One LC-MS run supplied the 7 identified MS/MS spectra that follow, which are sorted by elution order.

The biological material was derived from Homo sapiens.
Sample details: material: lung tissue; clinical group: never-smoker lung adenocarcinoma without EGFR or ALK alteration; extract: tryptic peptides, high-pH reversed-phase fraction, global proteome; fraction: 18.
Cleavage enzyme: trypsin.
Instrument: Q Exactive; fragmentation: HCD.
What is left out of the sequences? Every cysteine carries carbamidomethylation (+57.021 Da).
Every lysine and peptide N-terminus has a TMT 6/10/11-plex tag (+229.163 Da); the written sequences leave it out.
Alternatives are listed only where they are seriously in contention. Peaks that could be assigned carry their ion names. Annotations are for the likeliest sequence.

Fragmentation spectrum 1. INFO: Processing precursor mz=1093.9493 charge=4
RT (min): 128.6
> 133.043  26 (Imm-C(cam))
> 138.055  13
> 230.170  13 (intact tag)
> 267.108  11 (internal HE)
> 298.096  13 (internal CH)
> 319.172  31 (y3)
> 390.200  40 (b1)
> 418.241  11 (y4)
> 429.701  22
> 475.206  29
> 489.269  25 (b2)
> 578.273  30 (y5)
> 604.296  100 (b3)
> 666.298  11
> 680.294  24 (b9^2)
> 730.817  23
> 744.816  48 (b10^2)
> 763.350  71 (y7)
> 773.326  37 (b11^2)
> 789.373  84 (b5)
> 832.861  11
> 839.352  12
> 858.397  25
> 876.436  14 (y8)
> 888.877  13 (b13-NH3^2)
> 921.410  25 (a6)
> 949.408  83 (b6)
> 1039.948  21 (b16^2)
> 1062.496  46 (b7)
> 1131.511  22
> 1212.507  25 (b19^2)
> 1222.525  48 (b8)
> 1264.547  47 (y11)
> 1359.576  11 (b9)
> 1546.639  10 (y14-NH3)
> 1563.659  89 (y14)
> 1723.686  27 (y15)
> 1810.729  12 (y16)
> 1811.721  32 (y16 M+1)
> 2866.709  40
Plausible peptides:
1. CVDGQCICHEGFTGLDCGQHSCPSDCNNLGQCVSGR via the M+2 peak [95%]
Mods: only the fixed ones
Monoisotopic mass: 4369.7747 Da
Cleavages seen: 21 of 35
Protein: Tenascin (TNC, P24821)
Species: Homo sapiens

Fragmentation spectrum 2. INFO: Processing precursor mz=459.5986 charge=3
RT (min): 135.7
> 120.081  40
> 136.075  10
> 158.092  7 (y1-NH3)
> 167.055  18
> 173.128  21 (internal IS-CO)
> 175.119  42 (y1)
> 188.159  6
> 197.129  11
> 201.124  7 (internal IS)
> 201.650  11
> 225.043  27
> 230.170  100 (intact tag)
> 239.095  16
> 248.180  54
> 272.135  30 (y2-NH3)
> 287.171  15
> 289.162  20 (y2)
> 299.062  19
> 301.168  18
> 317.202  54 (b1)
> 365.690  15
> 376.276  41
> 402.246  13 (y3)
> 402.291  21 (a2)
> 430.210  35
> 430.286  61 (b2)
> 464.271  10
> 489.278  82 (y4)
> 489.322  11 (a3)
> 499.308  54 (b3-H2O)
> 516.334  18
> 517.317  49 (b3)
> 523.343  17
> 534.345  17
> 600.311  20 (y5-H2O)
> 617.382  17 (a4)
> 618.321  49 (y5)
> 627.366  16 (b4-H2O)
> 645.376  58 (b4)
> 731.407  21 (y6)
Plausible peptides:
1. SISQLESLNR via the M+1 peak [99%]
Mods: only the fixed ones
Monoisotopic mass: 1374.7670 Da
Cleavages seen: 9 of 9
Protein: Rho-associated protein kinase 1 (ROCK1, Q13464)
Species: Homo sapiens

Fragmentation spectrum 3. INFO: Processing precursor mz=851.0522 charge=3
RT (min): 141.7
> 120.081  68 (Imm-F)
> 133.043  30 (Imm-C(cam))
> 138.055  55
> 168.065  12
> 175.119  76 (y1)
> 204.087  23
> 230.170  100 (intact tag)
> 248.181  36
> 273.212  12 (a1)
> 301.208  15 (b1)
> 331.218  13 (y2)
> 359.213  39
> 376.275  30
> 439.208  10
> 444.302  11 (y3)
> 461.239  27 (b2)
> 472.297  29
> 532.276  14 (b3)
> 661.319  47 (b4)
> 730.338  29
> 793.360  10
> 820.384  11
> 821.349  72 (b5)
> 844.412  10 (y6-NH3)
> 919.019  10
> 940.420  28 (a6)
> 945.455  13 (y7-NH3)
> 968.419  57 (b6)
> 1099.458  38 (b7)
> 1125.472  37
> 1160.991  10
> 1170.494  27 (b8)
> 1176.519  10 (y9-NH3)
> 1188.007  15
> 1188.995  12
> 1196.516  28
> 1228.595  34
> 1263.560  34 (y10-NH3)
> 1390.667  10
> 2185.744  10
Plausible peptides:
1. ACAECFMAVSCATCQEIRR via the M+2 peak [99%]
Mods: only the fixed ones
Monoisotopic mass: 2548.1316 Da
Cleavages seen: 11 of 18
Protein: Serine/threonine-protein phosphatase 4 regulatory subunit 1 (PPP4R1, Q8TF05)
Species: Homo sapiens

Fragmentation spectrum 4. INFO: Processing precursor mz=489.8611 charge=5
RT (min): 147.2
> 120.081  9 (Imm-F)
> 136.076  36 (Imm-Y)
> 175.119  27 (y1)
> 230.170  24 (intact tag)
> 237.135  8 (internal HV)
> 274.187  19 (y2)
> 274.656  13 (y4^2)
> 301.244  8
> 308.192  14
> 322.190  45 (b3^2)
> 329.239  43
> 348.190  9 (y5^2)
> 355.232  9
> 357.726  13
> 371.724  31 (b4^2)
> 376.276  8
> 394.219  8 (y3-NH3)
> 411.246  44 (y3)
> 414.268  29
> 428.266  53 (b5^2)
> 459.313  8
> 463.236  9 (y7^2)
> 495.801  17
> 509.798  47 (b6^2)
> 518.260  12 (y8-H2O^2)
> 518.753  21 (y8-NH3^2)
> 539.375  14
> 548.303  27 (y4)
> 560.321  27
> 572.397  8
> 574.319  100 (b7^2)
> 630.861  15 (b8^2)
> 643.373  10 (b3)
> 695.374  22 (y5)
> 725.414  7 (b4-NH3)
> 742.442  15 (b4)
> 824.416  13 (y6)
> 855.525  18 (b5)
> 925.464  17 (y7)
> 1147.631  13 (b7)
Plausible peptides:
1. RQEVIYELMQTEFHHVR via the M+1 peak [99%]
Mods: only the fixed ones
Monoisotopic mass: 2443.2633 Da
Cleavages seen: 13 of 16
Protein: A-kinase anchor protein 13 (AKAP13, Q12802)
Species: Homo sapiens

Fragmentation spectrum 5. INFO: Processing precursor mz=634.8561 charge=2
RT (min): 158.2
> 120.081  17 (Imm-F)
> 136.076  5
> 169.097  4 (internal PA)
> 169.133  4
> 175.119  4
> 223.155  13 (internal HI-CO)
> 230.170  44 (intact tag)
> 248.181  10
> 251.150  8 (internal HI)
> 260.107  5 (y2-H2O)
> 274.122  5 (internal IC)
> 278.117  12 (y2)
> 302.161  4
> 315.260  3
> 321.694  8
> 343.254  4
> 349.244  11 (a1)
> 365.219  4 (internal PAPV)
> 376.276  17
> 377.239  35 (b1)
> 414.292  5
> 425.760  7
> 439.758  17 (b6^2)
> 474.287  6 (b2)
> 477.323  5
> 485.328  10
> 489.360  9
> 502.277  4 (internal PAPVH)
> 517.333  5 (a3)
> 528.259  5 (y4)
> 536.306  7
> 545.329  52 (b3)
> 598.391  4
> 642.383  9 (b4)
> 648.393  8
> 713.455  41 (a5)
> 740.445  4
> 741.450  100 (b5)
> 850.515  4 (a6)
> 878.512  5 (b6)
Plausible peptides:
1. FPAPVHICV [99%]
Mods: only the fixed ones
Monoisotopic mass: 1267.6950 Da
Error: +2.1 ppm
Cleavages seen: 7 of 8
Protein: Serum amyloid P-component (APCS, P02743)
Species: Homo sapiens

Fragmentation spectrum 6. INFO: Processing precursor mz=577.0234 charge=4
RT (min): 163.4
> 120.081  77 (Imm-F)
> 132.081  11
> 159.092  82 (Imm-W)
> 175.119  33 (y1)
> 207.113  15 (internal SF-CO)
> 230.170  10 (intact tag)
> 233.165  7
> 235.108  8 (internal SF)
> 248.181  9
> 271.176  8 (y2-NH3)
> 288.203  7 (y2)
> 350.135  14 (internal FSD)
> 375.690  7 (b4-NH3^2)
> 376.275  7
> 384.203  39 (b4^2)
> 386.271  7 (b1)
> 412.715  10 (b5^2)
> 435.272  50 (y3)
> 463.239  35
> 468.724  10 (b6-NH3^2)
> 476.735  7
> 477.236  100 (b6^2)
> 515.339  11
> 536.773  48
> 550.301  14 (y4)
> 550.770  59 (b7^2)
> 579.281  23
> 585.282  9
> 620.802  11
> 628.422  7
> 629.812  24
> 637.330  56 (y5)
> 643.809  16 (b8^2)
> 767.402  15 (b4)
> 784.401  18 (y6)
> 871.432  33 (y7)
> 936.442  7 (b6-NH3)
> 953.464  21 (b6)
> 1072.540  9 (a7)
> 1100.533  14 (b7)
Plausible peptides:
1. RHEDGEFWM(+15.99)SFSDFLR via the M+1 peak [99%]
Mods: oxidation on M9
Monoisotopic mass: 2303.0632 Da
Cleavages seen: 13 of 15
Protein: Calpain-2 catalytic subunit (CAPN2, P17655)
Species: Homo sapiens

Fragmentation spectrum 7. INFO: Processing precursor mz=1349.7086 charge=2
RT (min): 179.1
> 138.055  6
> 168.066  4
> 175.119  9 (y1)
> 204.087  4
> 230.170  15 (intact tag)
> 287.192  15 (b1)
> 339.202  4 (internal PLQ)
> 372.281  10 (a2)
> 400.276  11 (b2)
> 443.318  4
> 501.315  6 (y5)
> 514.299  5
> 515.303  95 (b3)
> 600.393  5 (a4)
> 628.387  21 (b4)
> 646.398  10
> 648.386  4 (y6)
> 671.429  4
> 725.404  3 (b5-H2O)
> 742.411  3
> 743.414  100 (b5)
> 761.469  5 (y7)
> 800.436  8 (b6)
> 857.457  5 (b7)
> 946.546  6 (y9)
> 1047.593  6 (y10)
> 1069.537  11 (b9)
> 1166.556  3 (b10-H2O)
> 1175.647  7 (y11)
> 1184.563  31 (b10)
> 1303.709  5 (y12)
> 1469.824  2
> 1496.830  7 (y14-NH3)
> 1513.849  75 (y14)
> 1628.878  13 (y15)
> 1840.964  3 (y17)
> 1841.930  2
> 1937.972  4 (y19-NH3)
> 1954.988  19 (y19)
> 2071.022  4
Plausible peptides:
1. GLDLN(+0.98)GGPDDPLQQTGQLFGGLVR via the M+1 peak [90%]
Mods: deamidation on N5
Monoisotopic mass: 2696.3972 Da
Cleavages seen: 17 of 23
Protein: Band 3 anion transport protein (SLC4A1, P02730)
Species: Homo sapiens